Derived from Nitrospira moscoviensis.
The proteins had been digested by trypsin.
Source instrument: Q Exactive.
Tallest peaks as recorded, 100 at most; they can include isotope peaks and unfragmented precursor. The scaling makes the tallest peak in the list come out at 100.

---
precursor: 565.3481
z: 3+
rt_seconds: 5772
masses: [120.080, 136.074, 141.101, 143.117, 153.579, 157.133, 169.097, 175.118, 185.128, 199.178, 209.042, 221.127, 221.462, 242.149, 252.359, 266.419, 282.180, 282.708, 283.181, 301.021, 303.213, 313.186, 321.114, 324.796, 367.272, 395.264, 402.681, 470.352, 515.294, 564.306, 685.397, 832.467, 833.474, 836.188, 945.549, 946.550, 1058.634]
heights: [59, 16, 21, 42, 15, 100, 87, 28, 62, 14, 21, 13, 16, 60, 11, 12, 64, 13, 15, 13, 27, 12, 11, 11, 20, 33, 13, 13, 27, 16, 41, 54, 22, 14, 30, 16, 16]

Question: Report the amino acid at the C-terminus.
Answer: Lysine, i.e. K.

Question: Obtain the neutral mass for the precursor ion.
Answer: A neutral mass of 1693.022 Da follows from (m/z − 1.00728) × 3.

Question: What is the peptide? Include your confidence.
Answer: ALGIPAIILFGIPDRK, very strong

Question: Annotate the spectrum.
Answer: 120.080 F immonium, 141.101 internal PA-CO, 157.133 a(2), 169.097 internal PA, 185.128 b(2), 242.149 b(3), 282.180 internal IPA, 283.181 internal IPA M+1, 303.213 y(2), 395.264 internal IPAI, 515.294 y(4), 685.397 y(6), 832.467 y(7), 833.474 y(7) M+1, 945.549 y(8), 946.550 y(8) M+1, 1058.634 y(9)

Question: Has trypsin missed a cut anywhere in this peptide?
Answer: The sequence shows 1: after R15.

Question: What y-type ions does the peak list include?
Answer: y2, y4, y6, y7, y8 and y9.